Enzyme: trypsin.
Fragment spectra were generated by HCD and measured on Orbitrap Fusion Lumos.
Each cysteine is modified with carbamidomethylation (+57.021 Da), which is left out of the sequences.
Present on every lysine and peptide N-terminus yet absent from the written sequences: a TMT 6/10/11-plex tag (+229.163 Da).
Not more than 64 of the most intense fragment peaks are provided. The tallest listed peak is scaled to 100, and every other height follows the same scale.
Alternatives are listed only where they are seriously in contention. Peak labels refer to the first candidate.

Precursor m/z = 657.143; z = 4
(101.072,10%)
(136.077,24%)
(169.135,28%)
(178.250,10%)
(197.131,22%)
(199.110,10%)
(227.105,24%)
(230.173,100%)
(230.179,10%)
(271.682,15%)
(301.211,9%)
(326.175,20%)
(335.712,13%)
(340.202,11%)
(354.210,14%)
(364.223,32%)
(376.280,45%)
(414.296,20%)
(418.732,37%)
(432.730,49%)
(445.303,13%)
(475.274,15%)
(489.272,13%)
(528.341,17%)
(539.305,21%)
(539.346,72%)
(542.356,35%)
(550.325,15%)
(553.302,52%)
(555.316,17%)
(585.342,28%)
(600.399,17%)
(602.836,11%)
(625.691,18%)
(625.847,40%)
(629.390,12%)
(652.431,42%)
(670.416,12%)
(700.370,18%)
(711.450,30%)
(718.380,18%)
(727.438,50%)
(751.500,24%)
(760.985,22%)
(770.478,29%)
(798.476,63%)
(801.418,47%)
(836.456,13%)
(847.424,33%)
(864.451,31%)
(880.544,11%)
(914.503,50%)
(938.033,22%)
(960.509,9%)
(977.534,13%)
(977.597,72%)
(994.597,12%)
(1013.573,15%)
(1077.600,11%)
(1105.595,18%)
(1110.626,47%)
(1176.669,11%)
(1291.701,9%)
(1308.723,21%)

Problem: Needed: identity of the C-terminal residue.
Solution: Lysine, written K.

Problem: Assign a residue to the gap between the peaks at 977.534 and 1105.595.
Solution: That is a gap of 128.061, so it matches glutamine (Q) (residue mass 128.059).

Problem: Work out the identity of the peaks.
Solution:
y1+ +K: 376.280
y2+ +Y: 539.346
y3+ +I: 652.431
y4+ +V: 751.500
y5+ +E: 880.544
y6+ +P: 977.597
y8++ +SK: 711.450
y9++ +V: 760.985
b5+: 864.451
b5++: 432.730
b6+ +L: 977.534
b6++: 489.272
b7+ +Q: 1105.595
b7++: 553.302
b8++ +V: 602.836
b9+ +S: 1291.701
b10+++ +K: 550.325
b12++ +PE: 938.033
b12+++: 625.691
b3-NH3+: 555.316
b4-NH3+: 718.380
b5-NH3+: 847.424
b6-NH3+: 960.509
a5+: 836.456
a7+: 1077.600
int(PE-CO): 199.110
int(PE): 227.105
int(PEV): 326.175
int(SK): 445.303
int(SKP): 542.356
Imm-Q: 101.072
Imm-Y: 136.077
intact tag: 230.173

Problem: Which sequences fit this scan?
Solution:
1. REGYELQVSKPEVIYK (very strong, 99%)

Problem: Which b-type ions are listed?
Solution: b5, b6, b7, b8, b9, b10 and b12.

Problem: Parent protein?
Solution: Large ribosomal subunit assembly factor BipA (bipA, B8FWE0), residues 376 to 391.

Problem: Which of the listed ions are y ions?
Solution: y1, y2, y3, y4, y5, y6, y8 and y9.